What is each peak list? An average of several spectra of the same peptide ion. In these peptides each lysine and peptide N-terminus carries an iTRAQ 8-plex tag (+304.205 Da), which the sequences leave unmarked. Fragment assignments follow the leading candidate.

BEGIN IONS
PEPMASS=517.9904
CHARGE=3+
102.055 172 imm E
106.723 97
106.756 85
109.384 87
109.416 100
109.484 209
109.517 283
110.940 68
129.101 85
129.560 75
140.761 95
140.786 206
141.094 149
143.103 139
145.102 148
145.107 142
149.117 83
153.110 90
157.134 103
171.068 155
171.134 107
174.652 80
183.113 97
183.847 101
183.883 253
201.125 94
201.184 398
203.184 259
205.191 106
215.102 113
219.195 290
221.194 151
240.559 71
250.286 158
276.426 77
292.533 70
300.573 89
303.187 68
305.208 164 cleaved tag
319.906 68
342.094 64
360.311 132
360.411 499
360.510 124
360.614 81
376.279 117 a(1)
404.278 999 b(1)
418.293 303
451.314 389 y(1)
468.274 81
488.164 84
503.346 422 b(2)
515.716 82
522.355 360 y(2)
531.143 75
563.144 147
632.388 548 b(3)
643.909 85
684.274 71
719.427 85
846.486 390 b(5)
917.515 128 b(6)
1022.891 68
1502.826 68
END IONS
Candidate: VVEVDALAK
Confidence: 0.99
PTMs: only the fixed ones | Chemical formula: C56[13C]14H122N16[15N]2O20 | Calculated monoisotopic mass: 1550.9493 Da | Explained intensity: 34% | Bonds covered: 7 of 8 | Species: Arabidopsis thaliana | Order taken from the database: V4-D5

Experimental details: Sampled organism(s): Arabidopsis thaliana. Fragmentation by HCD.